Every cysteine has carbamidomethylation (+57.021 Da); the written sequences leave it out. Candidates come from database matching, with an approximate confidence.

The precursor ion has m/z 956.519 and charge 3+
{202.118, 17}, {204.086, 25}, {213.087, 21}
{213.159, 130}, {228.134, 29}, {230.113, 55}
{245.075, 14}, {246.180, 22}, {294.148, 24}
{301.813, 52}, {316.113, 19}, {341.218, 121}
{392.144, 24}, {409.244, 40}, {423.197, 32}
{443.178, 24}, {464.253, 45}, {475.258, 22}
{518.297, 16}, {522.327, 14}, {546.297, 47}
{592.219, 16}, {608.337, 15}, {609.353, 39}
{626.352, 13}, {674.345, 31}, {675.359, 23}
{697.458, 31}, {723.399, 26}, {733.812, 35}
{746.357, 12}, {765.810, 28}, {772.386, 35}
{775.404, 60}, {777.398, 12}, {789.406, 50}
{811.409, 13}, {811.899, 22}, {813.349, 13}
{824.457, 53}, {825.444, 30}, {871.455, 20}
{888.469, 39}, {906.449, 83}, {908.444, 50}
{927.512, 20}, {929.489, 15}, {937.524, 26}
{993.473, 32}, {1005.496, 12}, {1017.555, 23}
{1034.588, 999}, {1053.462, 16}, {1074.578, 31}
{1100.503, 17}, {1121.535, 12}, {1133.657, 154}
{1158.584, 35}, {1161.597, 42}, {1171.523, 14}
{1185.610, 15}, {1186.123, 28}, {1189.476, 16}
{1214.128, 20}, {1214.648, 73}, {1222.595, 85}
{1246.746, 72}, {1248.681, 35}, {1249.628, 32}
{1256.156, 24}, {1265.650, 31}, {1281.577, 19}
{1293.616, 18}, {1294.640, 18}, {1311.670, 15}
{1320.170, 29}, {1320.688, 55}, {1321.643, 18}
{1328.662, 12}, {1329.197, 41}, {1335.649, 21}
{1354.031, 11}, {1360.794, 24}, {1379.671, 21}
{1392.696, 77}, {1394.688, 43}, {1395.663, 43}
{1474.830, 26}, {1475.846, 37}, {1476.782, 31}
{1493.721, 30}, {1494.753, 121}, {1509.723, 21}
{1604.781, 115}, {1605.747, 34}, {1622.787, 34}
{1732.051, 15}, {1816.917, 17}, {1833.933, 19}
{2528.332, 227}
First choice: IVQTGSSSFDDKKDILVPLTNSLYVK
ID confidence: very high
PTMs: none
Calculated mass: 2866.5328 Da
Share of listed intensity explained: 44%
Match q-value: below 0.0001
From protein: Prefoldin subunit 5 (SMACR_00487, A0A8S9A386)
Position in protein: 52-77
Order not shown by the fragments: I1-V2, T4-K13, D14-I15, V25-K26
Matched peaks: 246.180 y2; 409.244 y3; 522.327 y4; 609.353 y5; 723.399 y6; 824.457 y7; 937.524 y8; 1034.588 y9; 1133.657 y10; 1246.746 y11; 1474.830 y13; 213.159 b2; 341.218 b3; 811.409 b15++; 1833.933 b17; 1311.670 b24++; 1017.555 y9-NH3; 746.357 b14-NH3++; 1604.781 b15-NH3; 1816.917 b17-NH3; 202.118 int(QT-CO); 228.134 int(VQ); 230.113 int(QT); 626.352 int(PLTNSL)
Probable second peptide in the scan: AKEEEEEDDGEEVDAEGIEDKDIELVMTQANVSR, 4+, precursor 956.18. Ions: 475.258 y4; 546.297 y5; 775.404 y7; 906.449 y8

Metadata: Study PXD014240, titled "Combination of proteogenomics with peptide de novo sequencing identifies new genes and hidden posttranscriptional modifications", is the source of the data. Taxonomy: Sordaria macrospora. Enzyme: trypsin.